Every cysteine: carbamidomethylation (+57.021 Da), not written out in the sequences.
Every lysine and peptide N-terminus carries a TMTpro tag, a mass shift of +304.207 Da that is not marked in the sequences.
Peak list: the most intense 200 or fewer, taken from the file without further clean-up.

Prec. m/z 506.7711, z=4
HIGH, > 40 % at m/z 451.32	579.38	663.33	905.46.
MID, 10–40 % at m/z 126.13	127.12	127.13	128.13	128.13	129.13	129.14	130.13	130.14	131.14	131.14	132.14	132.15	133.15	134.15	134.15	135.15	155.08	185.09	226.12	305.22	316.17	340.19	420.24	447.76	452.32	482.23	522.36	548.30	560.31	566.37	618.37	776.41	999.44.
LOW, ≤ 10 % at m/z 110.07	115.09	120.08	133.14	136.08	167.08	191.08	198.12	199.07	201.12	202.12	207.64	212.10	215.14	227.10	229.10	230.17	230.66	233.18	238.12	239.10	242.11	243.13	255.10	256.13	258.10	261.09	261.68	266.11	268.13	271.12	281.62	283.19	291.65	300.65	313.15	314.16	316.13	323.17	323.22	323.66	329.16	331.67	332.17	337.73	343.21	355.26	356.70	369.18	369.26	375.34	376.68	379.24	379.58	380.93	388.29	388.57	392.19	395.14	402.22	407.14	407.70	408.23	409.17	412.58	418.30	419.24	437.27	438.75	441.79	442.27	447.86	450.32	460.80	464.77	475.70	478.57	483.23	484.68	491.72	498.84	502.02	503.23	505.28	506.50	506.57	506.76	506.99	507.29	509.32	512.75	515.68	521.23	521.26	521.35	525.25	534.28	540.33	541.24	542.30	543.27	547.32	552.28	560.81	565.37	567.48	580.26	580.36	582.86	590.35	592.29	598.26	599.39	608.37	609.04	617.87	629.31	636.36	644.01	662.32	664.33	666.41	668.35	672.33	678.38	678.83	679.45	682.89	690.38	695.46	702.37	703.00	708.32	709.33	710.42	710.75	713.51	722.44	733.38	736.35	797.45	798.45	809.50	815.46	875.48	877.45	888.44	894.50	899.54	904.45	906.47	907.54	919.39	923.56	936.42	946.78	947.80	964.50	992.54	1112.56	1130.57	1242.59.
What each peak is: 451.32 y1; 522.36 y2; 261.68 y2++; 579.38 y3; 710.42 y4; 797.45 y5; 894.50 y6; 447.76 y6++; 560.31 y9++; 420.24 b1; 548.30 b2; 663.33 b3; 776.41 b4; 905.46 b5; 1130.57 b8; 438.75 y6-H2O++; 888.44 b5-NH3; 1112.56 b8-H2O; 877.45 a5; 155.08 internal PG; 167.08 internal PS-H2O; 185.09 internal PS; 215.14 internal LE-CO; 226.12 internal PGA; 227.10 internal EP; 238.12 internal APS-H2O; 243.13 internal LE; 256.13 internal APS; 313.15 internal GAPS; 316.13 internal PSM; 323.17 internal PGAP; 340.19 internal LEP; 541.24 internal PGAPSM; 305.22 tag ion; 126.13 tag reporter; 127.12 tag reporter; 127.13 tag reporter; 128.13 tag reporter; 128.13 tag reporter; 129.13 tag reporter; 129.14 tag reporter; 130.13 tag reporter; 130.14 tag reporter; 131.14 tag reporter; 131.14 tag reporter; 132.14 tag reporter; 132.15 tag reporter; 133.14 tag reporter; 133.15 tag reporter; 134.15 tag reporter; 134.15 tag reporter; 135.15 tag reporter; 452.32 y1 13C; 560.81 y9++ 13C; 664.33 b3 13C; 798.45 y5 13C
Ranked matches: {"DQDLEPGAPSMGAK": "near certain"}
Modified residues: only the fixed ones | Elemental formula: C74[13C]14H144N18[15N]4O29S | Error: +0.6 ppm | Bonds covered: 11 of 13 | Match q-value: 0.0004 | Species: Homo sapiens | Measured neutral mass: 2023.055 Da | Order not fixed by the main ion series: P6-A8

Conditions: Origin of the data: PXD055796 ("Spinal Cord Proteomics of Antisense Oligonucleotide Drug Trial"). Sample origin: Homo sapiens. Experimental condition: run type: fraction series; material: spinal cord tissue; extract: high-pH reversed-phase peptide fraction; fraction: 55. The protease used was trypsin. Which instrument and fragmentation? Orbitrap Astral and HCD.